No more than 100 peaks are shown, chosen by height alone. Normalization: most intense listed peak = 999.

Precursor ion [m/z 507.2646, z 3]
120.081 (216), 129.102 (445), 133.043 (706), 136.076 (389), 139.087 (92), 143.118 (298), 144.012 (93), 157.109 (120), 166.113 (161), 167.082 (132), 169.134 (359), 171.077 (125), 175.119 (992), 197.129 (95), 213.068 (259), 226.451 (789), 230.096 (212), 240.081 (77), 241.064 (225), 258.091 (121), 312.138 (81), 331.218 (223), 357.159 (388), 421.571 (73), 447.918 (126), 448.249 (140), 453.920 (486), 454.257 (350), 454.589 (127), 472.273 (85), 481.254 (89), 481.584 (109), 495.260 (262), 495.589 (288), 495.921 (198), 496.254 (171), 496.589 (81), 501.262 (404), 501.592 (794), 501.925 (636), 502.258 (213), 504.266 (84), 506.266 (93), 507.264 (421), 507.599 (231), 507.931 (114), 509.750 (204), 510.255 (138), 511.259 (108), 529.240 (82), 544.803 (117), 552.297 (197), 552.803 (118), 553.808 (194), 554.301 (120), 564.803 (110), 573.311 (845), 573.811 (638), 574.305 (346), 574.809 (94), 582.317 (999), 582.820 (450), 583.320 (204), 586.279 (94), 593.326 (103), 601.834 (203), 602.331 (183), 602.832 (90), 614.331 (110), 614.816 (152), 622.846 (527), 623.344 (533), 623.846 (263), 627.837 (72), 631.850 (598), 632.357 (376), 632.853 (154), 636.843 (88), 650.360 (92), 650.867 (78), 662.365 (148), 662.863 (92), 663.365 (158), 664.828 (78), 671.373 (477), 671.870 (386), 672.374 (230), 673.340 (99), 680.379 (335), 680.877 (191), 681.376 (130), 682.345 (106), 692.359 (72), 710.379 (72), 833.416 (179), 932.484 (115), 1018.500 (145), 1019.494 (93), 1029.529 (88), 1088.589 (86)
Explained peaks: 175.119 y1 +R, 331.218 y2 +R, 166.113 y2 2+, 472.273 y7 2+, 553.808 y8 2+ +Y, 582.317 y9 2+ +G, 631.850 y10 2+ +V, 421.571 y10 3+, 680.379 y11 2+ +P, 453.920 y11 3+, 258.091 b2 +C(+57.02)P, 357.159 b3 +V, 673.340 b11 2+, 157.109 y1-H2O, 1088.589 y8-H2O, 544.803 y8-H2O 2+, 573.311 y9-H2O 2+, 622.846 y10-H2O 2+, 623.344 y10-NH3 2+, 671.373 y11-H2O 2+, 240.081 b2-H2O, 586.279 b10-H2O 2+, 664.828 b11-NH3 2+, 133.043 a1, 230.096 a2, 501.262 precursor-H2O 3+, 501.592 precursor-NH3 3+, 507.264 precursor 3+, 169.134 int PV-CO, 197.129 int PV, 136.076 immonium Y, 454.257 y11 3+ iso1, 454.589 y11 3+ iso2, 501.925 precursor-NH3 3+ iso1, 502.258 precursor-NH3 3+ iso2, 507.599 precursor 3+ iso1, 507.931 precursor 3+ iso2, 573.811 y9-H2O 2+ iso1, 582.820 y9 2+ iso1, 583.320 y9 2+ iso2, 623.846 y10-NH3 2+ iso1, 632.357 y10 2+ iso1, 671.870 y11-H2O 2+ iso1, 672.374 y11-H2O 2+ iso2, 680.877 y11 2+ iso1, 681.376 y11 2+ iso2
Suggested sequence: C(+57.02)PVGYVLREDRR, 99%
Molecular formula: C64H106N22O19S
Calculated mass: 1518.7725 Da
Error: -0.4 ppm
Intensity explained: 65%
Backbone bonds with an ion: 7 of 11
Species: Homo sapiens
Stretches of unproven order: V6-D10

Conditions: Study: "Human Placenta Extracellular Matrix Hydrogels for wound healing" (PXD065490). Origin (species): Homo sapiens. Sample conditions: material: decellularized placental extracellular matrix. Proteolytic enzyme: trypsin. The experiment used Orbitrap Exploris 480 as its mass spectrometer.